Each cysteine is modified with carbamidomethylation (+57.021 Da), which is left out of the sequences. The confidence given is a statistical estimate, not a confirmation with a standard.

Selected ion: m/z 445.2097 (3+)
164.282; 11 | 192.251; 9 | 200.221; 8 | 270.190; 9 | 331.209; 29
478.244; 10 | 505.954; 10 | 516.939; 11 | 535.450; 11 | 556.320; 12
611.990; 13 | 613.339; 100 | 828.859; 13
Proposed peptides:
1) QQEGYDGGPNLR [0.60]
2) anything else [0.40]
Neutral mass: 1332.607 Da
Interpreted peaks: 270.190 y2-H2O; 556.320 y5; 613.339 y6

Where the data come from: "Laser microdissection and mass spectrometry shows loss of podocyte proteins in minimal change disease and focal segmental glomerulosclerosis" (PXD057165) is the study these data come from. Sample source (organism): Homo sapiens. The sample: material: kidney glomeruli (laser-microdissected, FFPE biopsy); clinical group: minimal change disease. Protein digestion was performed with trypsin. MS instrument: Q Exactive.